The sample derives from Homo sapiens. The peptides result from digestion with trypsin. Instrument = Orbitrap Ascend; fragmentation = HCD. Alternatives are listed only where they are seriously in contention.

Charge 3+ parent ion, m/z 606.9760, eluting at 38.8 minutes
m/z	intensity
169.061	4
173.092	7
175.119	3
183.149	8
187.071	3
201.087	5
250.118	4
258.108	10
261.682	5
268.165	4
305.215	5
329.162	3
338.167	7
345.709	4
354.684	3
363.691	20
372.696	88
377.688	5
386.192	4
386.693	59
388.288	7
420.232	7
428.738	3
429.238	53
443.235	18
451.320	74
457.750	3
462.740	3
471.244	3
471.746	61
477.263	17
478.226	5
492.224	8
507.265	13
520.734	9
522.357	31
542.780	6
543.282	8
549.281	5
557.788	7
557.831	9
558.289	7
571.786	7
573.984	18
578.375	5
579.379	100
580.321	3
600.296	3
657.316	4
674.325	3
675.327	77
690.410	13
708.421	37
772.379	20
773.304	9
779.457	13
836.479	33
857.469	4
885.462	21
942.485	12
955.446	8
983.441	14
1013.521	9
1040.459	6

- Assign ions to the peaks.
  169.061	internal EG-H2O
173.092	internal AE-CO
187.071	internal EG
201.087	internal AE
258.108	internal GAE
261.682	y2++
268.165	internal PLG
305.215	cleaved tag
345.709	y4-H2O++
451.320	y1
477.263	b2
522.357	y2
579.379	y3
675.327	b4-H3PO4
690.410	y4-H2O
708.421	y4
772.379	b5-H3PO4
773.304	b4
779.457	y5
836.479	y6
885.462	b6-H3PO4
942.485	b7-H3PO4
955.446	a6
983.441	b6
1013.521	b8-H3PO4
1040.459	b7

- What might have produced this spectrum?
  [+304.2071]-GDES[+79.9663]PLGAEGAK[+304.2071]
Probability: 0.99

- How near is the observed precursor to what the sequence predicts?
  The calculated m/z comes out at 606.9759, for an error of +0.2 ppm.

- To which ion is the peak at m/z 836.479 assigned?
  mz=836.479; ion=y6; description=the last 6 residues (GAEGAK), charge 1+

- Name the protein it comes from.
  Paralemmin-3 (PALM3, A6NDB9), residues 372 to 383.

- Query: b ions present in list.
  b2, b4, b6 and b7.